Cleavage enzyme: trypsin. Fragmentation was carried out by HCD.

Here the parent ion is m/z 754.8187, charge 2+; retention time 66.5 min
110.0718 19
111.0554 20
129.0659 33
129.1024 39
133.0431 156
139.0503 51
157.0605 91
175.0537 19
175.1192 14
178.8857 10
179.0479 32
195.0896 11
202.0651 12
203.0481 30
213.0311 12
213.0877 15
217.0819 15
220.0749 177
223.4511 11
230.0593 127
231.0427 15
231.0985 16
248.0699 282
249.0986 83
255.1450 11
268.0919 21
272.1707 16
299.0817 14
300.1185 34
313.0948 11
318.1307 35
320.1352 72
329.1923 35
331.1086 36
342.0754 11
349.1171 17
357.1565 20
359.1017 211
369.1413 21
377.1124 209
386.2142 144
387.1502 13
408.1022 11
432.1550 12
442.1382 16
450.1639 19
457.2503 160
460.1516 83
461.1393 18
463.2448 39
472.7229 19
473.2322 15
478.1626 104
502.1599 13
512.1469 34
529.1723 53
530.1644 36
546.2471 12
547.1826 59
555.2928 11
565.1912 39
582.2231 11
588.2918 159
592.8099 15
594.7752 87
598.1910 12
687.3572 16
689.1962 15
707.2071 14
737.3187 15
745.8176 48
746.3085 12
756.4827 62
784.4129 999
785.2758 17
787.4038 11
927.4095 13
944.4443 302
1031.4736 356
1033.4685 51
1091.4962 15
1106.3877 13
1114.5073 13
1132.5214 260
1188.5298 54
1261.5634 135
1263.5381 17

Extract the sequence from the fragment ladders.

The precursor ion at m/z 754.8187 carries charge 2+, so its neutral mass is 1507.623 Da.

Take water plus a proton (19.018) as the start and read the y series from the C-terminus:
y1 175.1192: +156.1014 = R
y2 272.1707: +97.0515 = P
y3 329.1923: +57.0216 = G
y4 386.2142: +57.0219 = G
y5 457.2503: +71.0361 = A
y6 588.2918: +131.0415 = M
y7 687.3572: +99.0654 = V
y8 784.4129: +97.0557 = P
y9 944.4443: +160.0314 = C(+57.02)
y10 1031.4736: +87.0293 = S
y11 1132.5214: +101.0478 = T
y12 1261.5634: +129.0420 = E
Gap between the last y ion and the whole peptide (MH+): 247.07 = a gap that could be C(+57.02) + S

The b ions, taken from the N-terminus, build up from a proton (1.007):
b2 248.0699: +247.0626 = a gap that could be C(+57.02) + S
b3 377.1124: +129.0425 = E
b4 478.1626: +101.0502 = T
b5 565.1912: +87.0286 = S

Partial sequence: {247.0626}ETSC[+57.0215]PVMAGGPR.

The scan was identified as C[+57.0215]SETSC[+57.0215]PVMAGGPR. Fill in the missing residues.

C[+57.0215]S weighs 247.063, for the gap of 247.0626.
Total: 1507.622 Da calculated, 1507.623 Da from the precursor.

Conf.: secure
Peak identities: {"129.0659": "int AG", "133.0431": "a1", "175.1192": "y1", "213.0877": "int ET-18", "217.0819": "int SE", "220.0749": "a2", "230.0593": "b2-18", "231.0985": "int ET", "248.0699": "b2", "255.1450": "y2-17", "272.1707": "y2", "300.1185": "int SET-18", "318.1307": "int SET", "329.1923": "y3", "349.1171": "a3", "357.1565": "int C[+57.0215]PV", "359.1017": "b3-18", "377.1124": "b3", "386.2142": "y4", "450.1639": "a4", "457.2503": "y5", "460.1516": "b4-18", "472.7229": "y9^2", "478.1626": "b4", "547.1826": "b5-18", "565.1912": "b5", "588.2918": "y6", "687.3572": "y7", "707.2071": "b6-18", "745.8176": "p-18^2", "746.3085": "p-17^2", "784.4129": "y8", "927.4095": "y9-17", "944.4443": "y9", "1031.4736": "y10", "1114.5073": "y11-18", "1132.5214": "y11", "1261.5634": "y12"}